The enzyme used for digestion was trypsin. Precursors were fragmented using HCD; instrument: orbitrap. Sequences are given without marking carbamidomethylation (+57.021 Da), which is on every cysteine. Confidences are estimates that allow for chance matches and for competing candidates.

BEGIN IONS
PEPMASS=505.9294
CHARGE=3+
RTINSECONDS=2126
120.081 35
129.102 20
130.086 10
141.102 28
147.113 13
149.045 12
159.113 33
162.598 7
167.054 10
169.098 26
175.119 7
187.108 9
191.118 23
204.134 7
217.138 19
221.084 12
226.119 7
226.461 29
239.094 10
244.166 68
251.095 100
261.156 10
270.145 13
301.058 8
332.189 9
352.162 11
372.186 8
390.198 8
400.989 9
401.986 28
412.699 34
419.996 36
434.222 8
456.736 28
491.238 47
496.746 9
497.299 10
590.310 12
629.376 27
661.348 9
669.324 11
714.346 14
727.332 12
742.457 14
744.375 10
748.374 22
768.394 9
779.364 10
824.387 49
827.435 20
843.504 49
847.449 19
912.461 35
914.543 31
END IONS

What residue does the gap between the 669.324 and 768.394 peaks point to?
A residue mass of 99.068, that of valine (V), matches the observed gap of 99.070.

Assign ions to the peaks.
120.081 imm. F | 175.119 y1 | 191.118 a2 | 434.222 y3 | 491.238 y4 | 590.310 y5 | 661.348 y6 | 669.324 b6 | 714.346 y13-17^2+ | 748.374 y7 | 768.394 b7 | 847.449 y8

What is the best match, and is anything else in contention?
AFVDHVVSAVGMQR - 0.99

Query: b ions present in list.
b6 and b7.

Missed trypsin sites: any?
Zero missed sites.

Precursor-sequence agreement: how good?
0.0 ppm, based on a calculated m/z of 505.9294.